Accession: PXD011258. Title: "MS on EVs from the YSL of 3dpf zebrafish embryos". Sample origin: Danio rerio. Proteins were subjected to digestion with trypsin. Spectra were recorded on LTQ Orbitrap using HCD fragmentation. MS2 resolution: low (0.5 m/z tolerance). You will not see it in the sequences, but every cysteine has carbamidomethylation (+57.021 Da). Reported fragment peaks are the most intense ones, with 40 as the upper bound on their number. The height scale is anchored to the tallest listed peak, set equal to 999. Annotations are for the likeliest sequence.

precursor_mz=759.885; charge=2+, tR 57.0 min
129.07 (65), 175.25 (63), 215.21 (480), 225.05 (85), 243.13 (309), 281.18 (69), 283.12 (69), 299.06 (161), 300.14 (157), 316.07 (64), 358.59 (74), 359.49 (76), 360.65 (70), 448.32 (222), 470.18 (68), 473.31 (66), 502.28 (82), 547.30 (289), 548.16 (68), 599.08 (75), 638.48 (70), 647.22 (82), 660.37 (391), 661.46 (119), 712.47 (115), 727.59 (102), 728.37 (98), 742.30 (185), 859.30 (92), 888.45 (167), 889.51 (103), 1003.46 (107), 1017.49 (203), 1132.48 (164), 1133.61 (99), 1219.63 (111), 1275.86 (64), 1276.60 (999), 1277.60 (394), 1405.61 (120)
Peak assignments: y(12) (1276.60), a(2) (215.21), y(12) M+1 (1277.60), y(6) (660.37), b(2) (243.13), y(5) (547.30), y(4) (448.32), y(9) (1017.49), b(7)-H2O (742.30), y(8) (888.45), y(10) (1132.48), b(3) (300.14), y(13) (1405.61), y(6) M+1 (661.46), y(11) (1219.63), y(8) M+1 (889.51), y(10) M+1 (1133.61), b(8) (859.30), b(2)-H2O (225.05), b(5) (502.28), b(3)-NH3 (283.12), y(5) M+1 (548.16), y(1) (175.25)
Best hit: IEGSDEEVIVATTR (confident)
Modifications: none | Chemical formula: C63H107N17O26 | Bond coverage: 10 of 13 | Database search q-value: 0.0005 | Taxon: Danio rerio | Residues the ladder does not order: E7-V8, A11-T13